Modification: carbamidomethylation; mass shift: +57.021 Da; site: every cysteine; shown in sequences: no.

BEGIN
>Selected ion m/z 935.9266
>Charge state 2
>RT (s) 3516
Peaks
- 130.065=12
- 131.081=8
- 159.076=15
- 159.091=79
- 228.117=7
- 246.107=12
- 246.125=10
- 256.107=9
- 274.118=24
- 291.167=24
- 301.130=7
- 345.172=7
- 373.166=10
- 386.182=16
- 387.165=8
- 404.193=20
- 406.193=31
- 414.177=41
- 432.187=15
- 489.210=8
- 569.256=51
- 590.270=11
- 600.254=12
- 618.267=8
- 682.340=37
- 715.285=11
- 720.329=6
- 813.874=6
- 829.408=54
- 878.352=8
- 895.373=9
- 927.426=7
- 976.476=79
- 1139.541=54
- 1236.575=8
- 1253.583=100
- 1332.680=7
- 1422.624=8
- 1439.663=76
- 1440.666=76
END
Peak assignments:
131.081,a(2)
159.076,b(2)
159.091,imm(W)
246.107,b(3)
246.125,int(SW-CO)
256.107,int(SW-H2O)
274.118,int(SW)
291.167,y(3)
301.130,int(WN)
345.172,int(WW-CO)
373.166,int(WW)
404.193,a(4)
406.193,y(4)
414.177,b(4)-H2O
432.187,b(4)
569.256,y(5)
590.270,a(5)
600.254,b(5)-H2O
618.267,b(5)
682.340,y(6)
715.285,b(6)-NH3
720.329,y(11)^2
829.408,y(7)
878.352,b(7)-NH3
895.373,b(7)
976.476,y(8)
1139.541,y(9)
1253.583,y(10)
1422.624,y(11)-NH3
1439.663,y(11)
1440.666,y(11) isotope
Top candidate: SASWWNYFFLYDGSK
Confidence in the match: firm, 99%
Alternatives: -
Modified residues: none; Chemical formula: C92H115N19O24; Intensity explained: 92%; Measured neutral mass: 1869.839 Da

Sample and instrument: Recorded for this sample: run type: standard. The technique used to fragment the peptides was HCD. Sample: chemically synthesised peptides.